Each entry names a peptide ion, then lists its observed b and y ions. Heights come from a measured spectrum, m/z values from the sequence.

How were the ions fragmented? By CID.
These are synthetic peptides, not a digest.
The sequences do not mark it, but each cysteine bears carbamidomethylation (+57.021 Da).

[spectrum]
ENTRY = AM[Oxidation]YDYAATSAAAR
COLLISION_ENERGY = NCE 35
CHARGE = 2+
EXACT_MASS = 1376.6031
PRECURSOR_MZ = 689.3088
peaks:
(219.080 132)[b2+] (246.156 84)[y2+] (288.659 36)[y6++] (317.193 169)[y3+] (359.696 48)[y8++] (382.143 120)[b3+] (388.230 217)[y4+] (441.227 12)[y9++]
(475.262 541)[y5+] (497.170 313)[b4+] (576.310 746)[y6+] (580.273 108)[y11++] (647.347 999)[y7+] (653.790 169)[y12++] (660.233 493)[b5+] (718.384 987)[y8+]
(731.271 505)[b6+] (802.308 397)[b7+] (881.448 566)[y9+] (903.355 241)[b8+] (990.387 108)[b9+] (996.474 373)[y10+] (1061.424 84)[b10+] (1132.462 72)[b11+]
(1159.538 939)[y11+] (1203.499 108)[b12+]

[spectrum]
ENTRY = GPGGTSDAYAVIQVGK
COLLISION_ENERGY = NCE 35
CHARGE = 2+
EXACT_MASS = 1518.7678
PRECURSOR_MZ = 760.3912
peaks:
(269.124 50)[b4+] (303.203 250)[y3+] (370.172 70)[b5+] (431.261 470)[y4+] (457.204 40)[b6+] (544.345 999)[y5+] (572.231 200)[b7+] (575.809 10)[y11++]
(626.333 70)[y12++] (643.268 619)[b8+] (683.354 20)[y14++] (714.451 889)[y7+] (731.880 100)[y15++] (806.332 120)[b9+] (877.514 919)[y8+] (948.551 679)[y9+]
(976.437 360)[b11+] (1063.578 450)[y10+] (1089.521 340)[b12+] (1150.610 779)[y11+] (1217.580 180)[b13+] (1251.658 210)[y12+] (1308.679 90)[y13+] (1316.648 280)[b14+]
(1365.701 170)[y14+] (1373.670 50)[b15+]

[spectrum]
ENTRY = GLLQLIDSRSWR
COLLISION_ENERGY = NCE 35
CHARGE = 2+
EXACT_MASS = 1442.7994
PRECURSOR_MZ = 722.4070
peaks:
(284.197 20)[b3+] (361.198 50)[y2+] (403.699 10)[y6++] (412.255 180)[b4+] (448.230 120)[y3+] (460.241 30)[y7++] (498.795 20)[b9++] (516.783 60)[y8++]
(525.340 190)[b5+] (542.311 20)[b10++] (580.812 30)[y9++] (604.331 30)[y4+] (635.351 30)[b11++] (637.354 40)[y10++] (638.424 80)[b6+] (691.363 999)[y5+]
(693.896 140)[y11++] (753.451 120)[b7+] (806.390 100)[y6+] (840.483 10)[b8+] (919.474 80)[y7+] (996.584 100)[b9+] (1032.558 40)[y8+] (1083.616 50)[b10+]
(1269.695 190)[b11+]

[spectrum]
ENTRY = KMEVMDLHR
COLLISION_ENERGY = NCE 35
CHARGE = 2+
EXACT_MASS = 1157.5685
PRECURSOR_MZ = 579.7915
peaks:
(175.119 143)[y1+] (244.631 29)[b4++] (260.143 86)[b2+] (310.151 171)[b5++] (312.178 114)[y2+] (385.703 57)[y6++] (389.185 86)[b3+] (425.262 714)[y3+]
(450.224 86)[y7++] (488.254 171)[b4+] (492.736 114)[b8++] (515.744 999)[y8++] (540.289 314)[y4+] (619.294 86)[b5+] (671.329 571)[y5+] (734.321 485)[b6+]
(770.398 599)[y6+] (847.405 86)[b7+] (899.440 970)[y7+] (984.464 457)[b8+] (1030.481 999)[y8+]

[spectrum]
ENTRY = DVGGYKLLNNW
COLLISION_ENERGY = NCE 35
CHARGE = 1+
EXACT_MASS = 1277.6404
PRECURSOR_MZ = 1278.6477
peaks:
(492.209 240)[b5+] (620.304 180)[b6+] (659.351 50)[y5+] (733.388 969)[b7+] (787.446 400)[y6+] (846.472 999)[b8+] (950.509 140)[y7+] (960.515 509)[b9+]
(1007.531 180)[y8+] (1064.552 629)[y9+] (1074.558 689)[b10+] (1163.621 959)[y10+]

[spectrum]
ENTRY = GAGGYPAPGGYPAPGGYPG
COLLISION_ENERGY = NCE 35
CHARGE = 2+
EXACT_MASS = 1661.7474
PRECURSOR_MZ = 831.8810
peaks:
(336.155 20)[y3+] (393.177 40)[y4+] (406.172 60)[b5+] (450.198 30)[y5+] (547.251 310)[y6+] (574.262 250)[b7+] (618.288 749)[y7+] (671.315 90)[b8+]
(715.341 340)[y8+] (728.336 110)[b9+] (785.358 190)[b10+] (878.404 220)[y9+] (935.426 80)[y10+] (948.421 290)[b11+] (992.447 190)[y11+] (1045.474 999)[b12+]
(1089.500 480)[y12+] (1116.511 420)[b13+] (1160.537 90)[y13+] (1213.564 20)[b14+] (1257.590 200)[y14+] (1270.585 10)[b15+] (1327.607 40)[b16+] (1420.653 559)[y15+]
(1490.670 539)[b17+]

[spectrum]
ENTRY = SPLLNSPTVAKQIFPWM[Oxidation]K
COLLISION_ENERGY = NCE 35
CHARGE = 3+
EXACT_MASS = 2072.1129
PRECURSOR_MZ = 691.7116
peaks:
(298.176 90)[b3+] (411.260 80)[b4+] (483.249 10)[y7++] (525.303 50)[b5+] (547.297 20)[y8++] (577.280 140)[y4+] (582.815 30)[y9++] (612.335 20)[b6+]
(618.851 40)[b12++] (632.350 20)[y10++] (675.393 60)[b13++] (682.873 60)[y11++] (724.349 130)[y5+] (731.400 160)[y12++] (748.927 20)[b14++] (774.916 240)[y13++]
(831.937 999)[y14++] (837.433 60)[y6+] (888.479 609)[y15++] (890.493 20)[b16++] (909.504 30)[b9+] (945.021 360)[y16++] (964.011 40)[b17++] (965.491 60)[y7+]
(980.541 30)[b10+] (1093.586 10)[y8+] (1108.636 40)[b11+]

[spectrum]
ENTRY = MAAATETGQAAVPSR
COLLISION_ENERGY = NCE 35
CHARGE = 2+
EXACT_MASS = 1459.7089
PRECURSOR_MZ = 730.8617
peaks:
(359.204 979)[y3+] (458.272 240)[y4+] (529.309 60)[y5+] (575.249 20)[b6+] (600.346 40)[y6+] (665.341 10)[y14++] (676.297 20)[b7+] (785.426 50)[y8+]
(861.377 20)[b9+] (886.474 60)[y9+] (932.414 50)[b10+] (1003.451 190)[b11+] (1015.517 30)[y10+] (1102.520 999)[b12+] (1116.564 30)[y11+]

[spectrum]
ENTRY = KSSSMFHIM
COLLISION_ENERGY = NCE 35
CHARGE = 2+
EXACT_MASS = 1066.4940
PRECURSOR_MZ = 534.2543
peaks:
(216.134 10)[b2+] (261.123 20)[b5++] (263.142 140)[y2+] (400.201 70)[y3+] (403.187 999)[b7++] (459.729 709)[b8++] (470.207 20)[y8++] (521.239 20)[b5+]
(547.270 40)[y4+] (668.307 100)[b6+] (678.310 30)[y5+] (765.342 30)[y6+] (805.366 519)[b7+] (852.374 90)[y7+] (918.450 30)[b8+] (939.406 280)[y8+]

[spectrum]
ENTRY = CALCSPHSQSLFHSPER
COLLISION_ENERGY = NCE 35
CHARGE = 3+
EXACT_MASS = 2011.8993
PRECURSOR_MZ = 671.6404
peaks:
(232.075 90)[b2+] (244.627 10)[y4++] (304.162 20)[y2+] (313.156 30)[y5++] (345.159 200)[b3+] (386.690 20)[y6++] (401.214 50)[y3+] (413.670 20)[b7++]
(486.749 30)[y8++] (488.246 140)[y4+] (505.190 40)[b4+] (521.216 20)[b9++] (550.778 20)[y9++] (564.732 40)[b10++] (592.222 30)[b5+] (594.294 210)[y10++]
(621.274 30)[b11++] (625.305 130)[y5+] (662.823 310)[y11++] (694.808 10)[b12++] (711.350 370)[y12++] (754.866 450)[y13++] (763.337 30)[b13++] (772.374 80)[y6+]
(806.853 20)[b14++] (826.333 160)[b7+] (834.881 809)[y14++] (885.458 30)[y7+] (891.423 999)[y15++] (913.365 10)[b8+] (919.901 30)[b16++] (926.942 100)[y16++]
(972.490 30)[y8+] (1100.548 20)[y9+] (1187.580 30)[y10+]

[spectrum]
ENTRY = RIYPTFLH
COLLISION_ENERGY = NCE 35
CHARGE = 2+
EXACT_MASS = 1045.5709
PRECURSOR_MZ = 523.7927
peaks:
(156.077 190)[y1+] (269.161 90)[y2+] (270.192 10)[b2+] (389.200 10)[y6++] (416.229 40)[y3+] (433.256 90)[b3+] (445.742 20)[y7++] (614.330 80)[y5+]
(631.356 60)[b5+] (777.393 30)[y6+] (778.425 250)[b6+] (890.477 30)[y7+] (891.509 999)[b7+]